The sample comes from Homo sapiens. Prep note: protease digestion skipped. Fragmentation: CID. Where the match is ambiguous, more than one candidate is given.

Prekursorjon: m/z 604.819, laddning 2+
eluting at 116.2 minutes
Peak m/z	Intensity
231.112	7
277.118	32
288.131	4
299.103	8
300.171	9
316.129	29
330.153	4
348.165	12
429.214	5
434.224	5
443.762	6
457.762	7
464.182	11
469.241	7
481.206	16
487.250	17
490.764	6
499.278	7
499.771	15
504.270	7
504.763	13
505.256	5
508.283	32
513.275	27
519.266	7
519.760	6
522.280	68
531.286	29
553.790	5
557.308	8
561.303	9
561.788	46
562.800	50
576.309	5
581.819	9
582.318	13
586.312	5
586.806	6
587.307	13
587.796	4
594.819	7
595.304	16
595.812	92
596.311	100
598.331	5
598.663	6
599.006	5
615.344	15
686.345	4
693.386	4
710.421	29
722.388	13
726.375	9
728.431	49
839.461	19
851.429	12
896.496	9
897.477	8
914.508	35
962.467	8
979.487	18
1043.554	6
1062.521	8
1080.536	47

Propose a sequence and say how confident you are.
{"KTQEKIWEF": "confident"}

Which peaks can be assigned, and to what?
y2-18 = 277.118, int. IW = 300.171, int. WE = 316.129, int. IWE = 429.214, b7^2+ = 457.762, b4-18 = 469.241, y3 = 481.206, b4 = 487.250, b8-18^2+ = 513.275, b8^2+ = 522.280, int. EKIW = 557.308, prec-18^2+ = 595.812, prec-17^2+ = 596.311, b5 = 615.344, b6-18 = 710.421, y5 = 722.388, b6 = 728.431, y6 = 851.429, b7-18 = 896.496, b7-17 = 897.477, b7 = 914.508, y7-17 = 962.467, y7 = 979.487, b8 = 1043.554, y8-18 = 1062.521, y8 = 1080.536